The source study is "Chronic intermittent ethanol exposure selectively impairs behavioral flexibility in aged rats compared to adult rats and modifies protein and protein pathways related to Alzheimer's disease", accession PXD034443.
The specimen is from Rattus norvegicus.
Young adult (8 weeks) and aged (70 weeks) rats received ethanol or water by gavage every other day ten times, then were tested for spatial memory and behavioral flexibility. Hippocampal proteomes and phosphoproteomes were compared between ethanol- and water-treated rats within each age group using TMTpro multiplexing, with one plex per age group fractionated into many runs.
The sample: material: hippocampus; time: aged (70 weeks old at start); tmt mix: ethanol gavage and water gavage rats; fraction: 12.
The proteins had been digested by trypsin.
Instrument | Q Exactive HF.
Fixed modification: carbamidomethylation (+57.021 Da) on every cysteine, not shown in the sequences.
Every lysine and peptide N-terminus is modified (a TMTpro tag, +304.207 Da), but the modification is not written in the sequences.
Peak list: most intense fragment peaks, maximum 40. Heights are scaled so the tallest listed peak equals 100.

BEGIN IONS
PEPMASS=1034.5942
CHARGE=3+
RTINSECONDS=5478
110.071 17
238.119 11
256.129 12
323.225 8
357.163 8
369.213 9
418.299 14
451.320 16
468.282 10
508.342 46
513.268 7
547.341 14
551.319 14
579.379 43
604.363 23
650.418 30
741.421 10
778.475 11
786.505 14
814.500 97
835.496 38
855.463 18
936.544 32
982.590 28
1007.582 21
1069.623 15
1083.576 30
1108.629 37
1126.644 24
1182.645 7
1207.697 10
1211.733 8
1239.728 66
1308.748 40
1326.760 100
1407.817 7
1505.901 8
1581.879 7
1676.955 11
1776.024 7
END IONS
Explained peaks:
- 451.320: y1
- 508.342: y2
- 579.379: y3
- 650.418: y4
- 778.475: y5
- 835.496: y6
- 936.544: y7
- 1007.582: y8
- 1108.629: y9
- 1207.697: y10
- 1308.748: y11
- 1407.817: y12
- 1776.024: y16
- 418.299: b1
- 547.341: b2
- 604.363: b3
- 814.500: b5
- 982.590: b7
- 1069.623: b8
- 1126.644: b9
- 1239.728: b10
- 1326.760: b11
- 1581.879: b14
- 1676.955: b15-H2O
- 786.505: a5
- 1211.733: a10
- 238.119: int. PAS-H2O
- 256.129: int. PAS
- 369.213: int. LPAS
- 468.282: int. PGTLV
- 513.268: int. PASGIS
Best candidate: LEGPLPASGISPGTLVTVTATGQAAGK
Probability correct: 0.99
Elemental formula: C125[13C]14H235N31[15N]4O43; Monoisotopic mass: 3100.7629 Da; Precursor mass error: -0.7 ppm; Share of listed intensity explained: 87%; Cleavages seen: 22 of 26; From protein: Iron-sulfur cluster assembly factor IBA57, mitochondrial (Iba57, D4ADG2); Residues: 285-311; Neutral mass: 3100.761 Da; Residues the ladder does not order: P4-L5, P6-A7, P12-T14